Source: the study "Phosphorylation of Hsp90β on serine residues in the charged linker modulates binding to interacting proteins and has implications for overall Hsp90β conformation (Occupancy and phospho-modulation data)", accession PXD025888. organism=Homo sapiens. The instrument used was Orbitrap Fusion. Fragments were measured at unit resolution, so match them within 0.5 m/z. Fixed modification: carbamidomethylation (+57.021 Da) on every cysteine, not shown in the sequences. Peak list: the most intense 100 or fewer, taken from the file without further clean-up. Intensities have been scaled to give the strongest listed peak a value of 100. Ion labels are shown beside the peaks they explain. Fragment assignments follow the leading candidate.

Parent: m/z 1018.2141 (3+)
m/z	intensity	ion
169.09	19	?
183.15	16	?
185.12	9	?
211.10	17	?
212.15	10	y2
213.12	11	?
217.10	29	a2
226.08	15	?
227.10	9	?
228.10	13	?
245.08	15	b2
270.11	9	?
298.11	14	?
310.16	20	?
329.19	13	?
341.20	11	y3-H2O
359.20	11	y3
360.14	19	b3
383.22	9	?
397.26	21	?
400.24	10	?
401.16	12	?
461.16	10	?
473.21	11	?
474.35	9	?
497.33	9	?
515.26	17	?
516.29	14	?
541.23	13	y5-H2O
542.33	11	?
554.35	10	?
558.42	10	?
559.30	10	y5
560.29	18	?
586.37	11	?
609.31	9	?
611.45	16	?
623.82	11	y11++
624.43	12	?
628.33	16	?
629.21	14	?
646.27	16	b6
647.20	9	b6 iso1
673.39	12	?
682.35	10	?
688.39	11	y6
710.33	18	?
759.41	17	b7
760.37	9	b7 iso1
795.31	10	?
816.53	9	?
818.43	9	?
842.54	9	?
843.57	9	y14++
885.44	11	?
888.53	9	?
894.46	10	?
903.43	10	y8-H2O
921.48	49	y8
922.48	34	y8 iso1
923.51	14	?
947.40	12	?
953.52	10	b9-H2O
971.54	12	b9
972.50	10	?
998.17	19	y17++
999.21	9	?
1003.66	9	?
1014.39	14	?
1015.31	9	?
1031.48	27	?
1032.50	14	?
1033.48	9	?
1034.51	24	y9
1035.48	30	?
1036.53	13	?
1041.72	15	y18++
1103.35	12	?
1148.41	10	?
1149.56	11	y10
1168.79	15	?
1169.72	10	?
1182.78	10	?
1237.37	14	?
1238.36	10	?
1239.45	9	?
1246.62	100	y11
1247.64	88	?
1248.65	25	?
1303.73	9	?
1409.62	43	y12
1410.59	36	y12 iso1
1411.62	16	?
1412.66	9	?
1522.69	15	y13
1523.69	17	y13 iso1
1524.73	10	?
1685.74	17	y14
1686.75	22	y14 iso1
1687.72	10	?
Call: IMDATNILVSPLVYLYPDIPK(+8.01)EEAFGK(+8.01)
ID confidence: very high
Lower-ranked matches: none
Mods: a heavy SILAC label on K21 and a heavy SILAC label on K27 | Mass error: -0.3 ppm | Matched intensity: 40% | Backbone bonds with an ion: 17 of 26 | From protein: Signal transducer and activator of transcription 3 (STAT3, P40763) | Protein positions: 659-685 | Neutral mass: 3051.620 Da